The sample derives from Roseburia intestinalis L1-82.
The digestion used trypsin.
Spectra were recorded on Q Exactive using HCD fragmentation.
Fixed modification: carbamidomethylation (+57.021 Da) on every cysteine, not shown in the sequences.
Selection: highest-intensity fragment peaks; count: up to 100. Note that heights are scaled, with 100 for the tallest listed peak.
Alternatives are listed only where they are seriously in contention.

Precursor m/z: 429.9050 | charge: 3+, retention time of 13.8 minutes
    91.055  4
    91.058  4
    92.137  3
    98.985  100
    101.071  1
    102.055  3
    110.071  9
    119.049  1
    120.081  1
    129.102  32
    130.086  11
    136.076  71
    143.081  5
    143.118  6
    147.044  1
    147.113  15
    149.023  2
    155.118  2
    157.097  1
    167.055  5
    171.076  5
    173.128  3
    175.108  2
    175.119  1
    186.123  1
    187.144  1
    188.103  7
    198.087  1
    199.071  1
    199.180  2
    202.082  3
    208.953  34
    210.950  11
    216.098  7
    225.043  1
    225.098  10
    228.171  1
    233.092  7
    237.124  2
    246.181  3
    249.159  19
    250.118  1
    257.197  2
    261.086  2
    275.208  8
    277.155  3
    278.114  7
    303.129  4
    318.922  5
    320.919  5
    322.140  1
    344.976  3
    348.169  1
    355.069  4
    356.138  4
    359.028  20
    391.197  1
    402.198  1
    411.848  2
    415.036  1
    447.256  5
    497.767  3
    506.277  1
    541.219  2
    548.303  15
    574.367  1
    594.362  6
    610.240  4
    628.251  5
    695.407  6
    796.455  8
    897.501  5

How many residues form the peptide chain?
Length: 11 residues.

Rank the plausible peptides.
IYNTTTYGVKK
How sure: 0.99

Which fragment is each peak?
mz,ion
129.102,y1-H2O
130.086,y1-NH3
136.076,immonium Y
147.113,y1
249.159,a2
257.197,y2-H2O
275.208,y2
277.155,b2
322.140,internal TYG
391.197,b3
497.767,y9-NH3 2+
506.277,y9 2+
594.362,y5
695.407,y6
796.455,y7
897.501,y8

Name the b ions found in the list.
b2 and b3.

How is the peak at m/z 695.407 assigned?
The signal at m/z 695.407 is annotated y6: the last 6 residues (TYGVKK), charge 1+.

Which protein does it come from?
Uncharacterized protein (RIL182_02696, A0AAQ2UCI1), residues 119 to 129 (shared; other genes: 1).

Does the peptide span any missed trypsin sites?
1, after K10.